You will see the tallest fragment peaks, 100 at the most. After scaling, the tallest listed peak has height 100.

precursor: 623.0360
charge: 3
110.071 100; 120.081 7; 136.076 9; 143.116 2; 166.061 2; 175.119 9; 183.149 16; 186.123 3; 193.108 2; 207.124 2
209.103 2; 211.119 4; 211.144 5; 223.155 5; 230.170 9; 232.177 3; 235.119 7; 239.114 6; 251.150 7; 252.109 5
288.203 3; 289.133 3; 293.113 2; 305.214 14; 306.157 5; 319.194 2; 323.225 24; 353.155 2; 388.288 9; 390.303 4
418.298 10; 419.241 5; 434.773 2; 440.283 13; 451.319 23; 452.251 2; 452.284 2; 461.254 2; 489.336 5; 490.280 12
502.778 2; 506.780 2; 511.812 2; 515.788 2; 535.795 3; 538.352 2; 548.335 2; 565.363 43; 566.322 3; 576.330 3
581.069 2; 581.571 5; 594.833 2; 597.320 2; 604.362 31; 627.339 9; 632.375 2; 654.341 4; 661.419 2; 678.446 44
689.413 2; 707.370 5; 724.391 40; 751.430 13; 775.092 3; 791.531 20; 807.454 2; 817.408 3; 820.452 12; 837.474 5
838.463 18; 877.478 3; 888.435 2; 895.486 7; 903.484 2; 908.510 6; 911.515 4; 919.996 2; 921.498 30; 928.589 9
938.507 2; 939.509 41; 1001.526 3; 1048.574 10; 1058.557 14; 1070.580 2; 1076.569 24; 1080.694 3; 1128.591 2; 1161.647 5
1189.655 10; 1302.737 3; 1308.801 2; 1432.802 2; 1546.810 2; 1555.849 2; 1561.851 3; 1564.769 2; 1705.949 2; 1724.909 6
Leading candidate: [+304.2071]-IADFSTHLINK[+304.2071]
How sure: almost certain
Other possibilities: none close
Modifications: a TMTpro tag on the N-terminus and a TMTpro tag on K11; Elemental formula: C73[13C]14H141N17[15N]4O23; Monoisotopic mass: 1866.0860 Da; Cleavages seen: 10 of 10; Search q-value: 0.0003; Measured neutral mass: 1866.086 Da; Order not shown by the fragments: none
Assignments: 451.319 y1 | 565.363 y2 | 678.446 y3 | 791.531 y4 | 928.589 y5 | 632.375 y8 2+ | 418.298 b1 | 489.336 b2 | 604.362 b3 | 751.430 b4 | 838.463 b5 | 939.509 b6 | 1076.569 b7 | 1189.655 b8 | 1302.737 b9 | 548.335 y2-NH3 | 661.419 y3-NH3 | 820.452 b5-H2O | 921.498 b6-H2O | 1058.557 b7-H2O | 390.303 a1 | 911.515 a6 | 1048.574 a7 | 211.119 int TH-CO | 223.155 int HL-CO | 239.114 int TH | 251.150 int HL | 110.071 Imm-H | 120.081 Imm-F | 305.214 whole tag

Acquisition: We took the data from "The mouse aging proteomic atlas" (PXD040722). Sample species: Mus musculus. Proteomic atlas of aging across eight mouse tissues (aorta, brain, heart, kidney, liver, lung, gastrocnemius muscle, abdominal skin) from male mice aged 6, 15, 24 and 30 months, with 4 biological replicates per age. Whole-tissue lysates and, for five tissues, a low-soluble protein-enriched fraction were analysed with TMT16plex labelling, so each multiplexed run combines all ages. Experimental condition: strain: C57BL/6J; genotype: wild type; mixed in run: ages 6, 15, 24 and 30 months. Proteolytic enzyme: trypsin. Spectra from Orbitrap Fusion Lumos.